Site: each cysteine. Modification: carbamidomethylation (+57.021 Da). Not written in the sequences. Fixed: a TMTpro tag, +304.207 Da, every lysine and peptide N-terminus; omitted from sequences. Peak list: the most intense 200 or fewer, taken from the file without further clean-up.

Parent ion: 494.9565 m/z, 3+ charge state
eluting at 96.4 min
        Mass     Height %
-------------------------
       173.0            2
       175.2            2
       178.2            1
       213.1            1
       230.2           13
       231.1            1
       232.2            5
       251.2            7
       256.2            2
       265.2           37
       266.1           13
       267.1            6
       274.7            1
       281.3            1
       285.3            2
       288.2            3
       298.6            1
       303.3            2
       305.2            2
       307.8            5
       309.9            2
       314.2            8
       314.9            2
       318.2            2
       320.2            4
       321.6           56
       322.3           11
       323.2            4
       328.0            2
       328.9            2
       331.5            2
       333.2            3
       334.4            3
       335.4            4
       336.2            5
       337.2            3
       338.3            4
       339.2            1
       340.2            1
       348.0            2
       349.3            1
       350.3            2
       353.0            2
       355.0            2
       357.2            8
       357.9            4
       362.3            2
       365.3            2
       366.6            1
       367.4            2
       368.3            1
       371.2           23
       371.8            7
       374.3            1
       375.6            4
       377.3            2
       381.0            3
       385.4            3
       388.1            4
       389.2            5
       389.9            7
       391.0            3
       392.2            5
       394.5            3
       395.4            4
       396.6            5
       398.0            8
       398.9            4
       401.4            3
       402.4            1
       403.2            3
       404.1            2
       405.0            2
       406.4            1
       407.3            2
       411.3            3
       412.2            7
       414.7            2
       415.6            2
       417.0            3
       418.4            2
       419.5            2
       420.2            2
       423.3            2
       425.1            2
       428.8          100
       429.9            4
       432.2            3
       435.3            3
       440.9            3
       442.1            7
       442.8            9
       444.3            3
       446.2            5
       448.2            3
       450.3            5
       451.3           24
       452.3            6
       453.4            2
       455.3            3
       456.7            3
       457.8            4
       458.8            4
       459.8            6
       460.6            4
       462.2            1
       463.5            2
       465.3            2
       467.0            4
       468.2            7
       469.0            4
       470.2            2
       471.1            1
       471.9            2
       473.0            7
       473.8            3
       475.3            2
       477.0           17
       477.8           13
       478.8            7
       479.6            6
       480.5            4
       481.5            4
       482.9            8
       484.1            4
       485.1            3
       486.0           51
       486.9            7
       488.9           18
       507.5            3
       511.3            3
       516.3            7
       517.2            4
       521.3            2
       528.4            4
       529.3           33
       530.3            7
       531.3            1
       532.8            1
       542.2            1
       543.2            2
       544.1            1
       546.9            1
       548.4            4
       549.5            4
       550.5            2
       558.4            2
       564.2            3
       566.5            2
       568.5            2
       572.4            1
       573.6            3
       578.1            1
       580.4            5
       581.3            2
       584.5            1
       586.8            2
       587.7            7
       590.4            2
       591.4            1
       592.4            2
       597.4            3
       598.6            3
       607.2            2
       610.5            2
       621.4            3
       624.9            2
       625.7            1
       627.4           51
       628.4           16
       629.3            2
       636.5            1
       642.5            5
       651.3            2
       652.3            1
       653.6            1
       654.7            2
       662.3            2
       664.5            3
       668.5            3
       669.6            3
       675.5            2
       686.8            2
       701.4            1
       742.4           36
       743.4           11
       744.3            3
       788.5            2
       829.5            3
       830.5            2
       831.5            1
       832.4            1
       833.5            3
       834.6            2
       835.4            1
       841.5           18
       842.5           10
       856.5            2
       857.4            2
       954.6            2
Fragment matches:
m/z 175.2: y1
m/z 265.2: b2 2+
m/z 288.2: y2
m/z 314.2: y5 2+
m/z 321.6: b3 2+
m/z 371.2: b4 2+
m/z 392.2: b1
m/z 401.4: y3
m/z 428.8: b5 2+
m/z 529.3: b2
m/z 627.4: y5
m/z 628.4: y5 13C
m/z 742.4: y6
m/z 743.4: y6 13C
m/z 841.5: y7
m/z 842.5: y7 13C
m/z 856.5: b5
m/z 954.6: y8
Candidate peptides:
* SHLVDPEILR - 0.99
Modifications: only the fixed ones
Calculated monoisotopic mass: 1481.8527 Da
Error: -3.4 ppm
Backbone bonds with an ion: 8 of 9
Protein match: Inactive tyrosine-protein kinase PEAK1 (PEAK1, Q9H792)
Protein positions: 1563-1572
Neutral mass: 1481.848 Da
Residues whose order the peaks leave open: P6-E7

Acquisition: The sample material stems from Homo sapiens. Proximity labeling screen to identify signaling partners of the G protein alpha subunit Galphaq in HEK293A cells using TurboID fused to wild-type or constitutively active (Q209L) Galphaq, with a plasma membrane-targeted TurboID-CaaX as a non-specific control, each in triplicate. Biotinylated proteins were captured by streptavidin and quantified by TMT10plex multiplexed LC-MS/MS. Protease: trypsin. Fragment spectra were generated by CID and measured on Orbitrap Fusion. The fragment scans are low resolution (about ±0.5 m/z).